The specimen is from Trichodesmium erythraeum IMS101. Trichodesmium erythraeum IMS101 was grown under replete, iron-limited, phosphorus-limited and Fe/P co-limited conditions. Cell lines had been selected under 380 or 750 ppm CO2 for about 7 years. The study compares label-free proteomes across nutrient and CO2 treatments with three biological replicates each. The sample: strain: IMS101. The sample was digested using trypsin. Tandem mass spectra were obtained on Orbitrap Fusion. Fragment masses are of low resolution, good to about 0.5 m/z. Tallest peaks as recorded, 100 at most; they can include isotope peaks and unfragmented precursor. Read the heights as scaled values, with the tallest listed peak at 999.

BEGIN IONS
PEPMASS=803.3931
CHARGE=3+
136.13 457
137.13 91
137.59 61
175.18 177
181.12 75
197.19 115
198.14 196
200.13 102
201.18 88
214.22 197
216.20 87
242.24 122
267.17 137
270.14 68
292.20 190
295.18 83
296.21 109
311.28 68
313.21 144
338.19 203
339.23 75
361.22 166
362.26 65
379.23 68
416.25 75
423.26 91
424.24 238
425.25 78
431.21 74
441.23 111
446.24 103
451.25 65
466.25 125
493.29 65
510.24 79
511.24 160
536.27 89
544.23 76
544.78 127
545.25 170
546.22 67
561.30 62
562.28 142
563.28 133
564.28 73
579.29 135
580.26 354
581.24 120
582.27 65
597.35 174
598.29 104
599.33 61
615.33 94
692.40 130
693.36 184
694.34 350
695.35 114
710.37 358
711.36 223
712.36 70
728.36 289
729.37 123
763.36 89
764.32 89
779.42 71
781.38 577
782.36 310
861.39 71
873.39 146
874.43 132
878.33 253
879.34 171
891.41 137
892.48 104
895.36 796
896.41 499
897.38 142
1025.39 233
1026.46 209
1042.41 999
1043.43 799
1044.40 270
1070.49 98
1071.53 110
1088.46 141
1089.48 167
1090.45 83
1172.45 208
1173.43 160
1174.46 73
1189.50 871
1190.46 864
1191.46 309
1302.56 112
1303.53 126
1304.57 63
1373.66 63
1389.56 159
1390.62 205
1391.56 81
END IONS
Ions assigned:
175.18: y1
338.19: y2
466.25: y3
580.26: y4
694.34: y5
781.38: y6
895.36: y7
1042.41: y8
1189.50: y9
1302.56: y10
1389.56: y11
242.24: b2
313.21: b3
441.23: b4
615.33: b6
728.36: b7
891.41: b8
562.28: y4-H2O
763.36: y6-H2O
878.33: y7-NH3
1025.39: y8-NH3
1172.45: y9-NH3
295.18: b3-H2O
423.26: b4-H2O
424.24: b4-NH3
511.24: b5-NH3
597.35: b6-H2O
710.37: b7-H2O
873.39: b8-H2O
544.78: b10-H2O(2+)
214.22: a2
136.13: imm. Y
425.25: b4-NH3 M+1
581.24: y4 M+1
729.37: b7 M+1
782.36: y6 M+1
879.34: y7-NH3 M+1
896.41: y7 M+1
1043.43: y8 M+1
1173.43: y9-NH3 M+1
Putative peptide: QIAQSSLYQSLFFNSNNQYR
Certainty: 99%
Mods: none
Elemental formula: C107H158N30O34
Explained intensity: 59%
Bonds covered: 17 of 19
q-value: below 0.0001
Protein's organism: Trichodesmium erythraeum
Measured neutral mass: 2407.157 Da
Stretches of unproven order: Q1-I2